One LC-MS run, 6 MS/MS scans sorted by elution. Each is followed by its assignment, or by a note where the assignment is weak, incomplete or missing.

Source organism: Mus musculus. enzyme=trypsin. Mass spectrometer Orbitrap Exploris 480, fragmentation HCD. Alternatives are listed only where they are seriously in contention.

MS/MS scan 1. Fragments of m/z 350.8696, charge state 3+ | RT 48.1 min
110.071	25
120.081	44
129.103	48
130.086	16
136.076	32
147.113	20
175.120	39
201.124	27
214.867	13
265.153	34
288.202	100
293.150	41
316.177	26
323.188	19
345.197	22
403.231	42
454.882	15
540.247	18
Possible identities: not identified

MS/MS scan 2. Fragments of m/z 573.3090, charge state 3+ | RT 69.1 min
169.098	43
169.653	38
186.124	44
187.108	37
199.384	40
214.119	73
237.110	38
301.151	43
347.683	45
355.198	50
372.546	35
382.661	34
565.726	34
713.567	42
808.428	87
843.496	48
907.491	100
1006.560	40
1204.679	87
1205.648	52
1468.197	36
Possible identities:
- VNSVNPTVVLTDM[+15.9949]GKK | 0.90
Theoretical neutral mass: 1716.9080 Da | Precursor error: -1.7 ppm | Intensity explained: 49%
Fragment assignments: internal SV-H2O at 169.098; a2 at 186.124; internal SV at 187.108; b2 at 214.119; b3 at 301.151; y7 at 808.428; y8-CH4SO at 843.496; y8 at 907.491; y9 at 1006.560

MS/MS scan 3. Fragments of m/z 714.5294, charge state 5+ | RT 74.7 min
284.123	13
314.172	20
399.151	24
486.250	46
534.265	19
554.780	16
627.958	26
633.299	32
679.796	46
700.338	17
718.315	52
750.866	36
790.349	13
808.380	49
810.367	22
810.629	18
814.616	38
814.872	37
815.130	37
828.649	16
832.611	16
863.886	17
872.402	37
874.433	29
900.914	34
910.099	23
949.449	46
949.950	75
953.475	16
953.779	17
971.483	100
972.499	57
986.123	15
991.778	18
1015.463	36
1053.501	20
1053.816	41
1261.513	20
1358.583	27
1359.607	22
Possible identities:
- LEAPDADELPRSDFDPGQDTYQHPPKDSSGQR | 0.90
Theoretical neutral mass: 3567.6138 Da | Precursor error: -0.9 ppm | Intensity explained: 56%
Fragment assignments: internal APD at 284.123; b3 at 314.172; internal PDAD at 399.151; y9 2+ at 486.250; y5 at 534.265; y10 2+ at 554.780; y17 3+ at 633.299; y12 2+ at 700.338; internal PRSDFD at 718.315; y13 2+ at 750.866; y14 2+ at 808.380; y15-NH3 2+ at 863.886; y15 2+ at 872.402; y8 at 874.433; y16 2+ at 900.914; y24 3+ at 910.099; y17 2+ at 949.449; y17 2+ 13C at 949.950; y9-H2O at 953.475; y9 at 971.483

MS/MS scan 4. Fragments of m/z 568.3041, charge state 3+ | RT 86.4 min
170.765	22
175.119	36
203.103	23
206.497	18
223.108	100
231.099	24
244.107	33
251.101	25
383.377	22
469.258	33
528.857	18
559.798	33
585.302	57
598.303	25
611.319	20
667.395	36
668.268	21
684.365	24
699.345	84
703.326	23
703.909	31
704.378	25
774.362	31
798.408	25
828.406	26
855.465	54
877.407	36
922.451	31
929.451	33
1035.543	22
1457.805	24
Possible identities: no peptide assigned

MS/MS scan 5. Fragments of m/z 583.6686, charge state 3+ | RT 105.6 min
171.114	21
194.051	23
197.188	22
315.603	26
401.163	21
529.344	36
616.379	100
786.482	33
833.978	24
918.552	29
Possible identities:
- TEGLKGIYTGLSAGLLR | 0.60
Fragment assignments: internal GL at 171.114; y5 at 529.344; y6 at 616.379; y8 at 786.482

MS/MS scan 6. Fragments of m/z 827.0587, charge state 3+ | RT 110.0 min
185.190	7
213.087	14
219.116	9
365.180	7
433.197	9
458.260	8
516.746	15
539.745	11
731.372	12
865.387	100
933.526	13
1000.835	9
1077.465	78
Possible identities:
- M[+15.9949]VDQKLPGM[+15.9949]IGSLPDPFGEEMR | 0.60
Fragment assignments: internal PD at 213.087; a2 at 219.116; y7 2+ at 433.197; b9 2+ at 516.746; b6 at 731.372; y7 at 865.387; y9 at 1077.465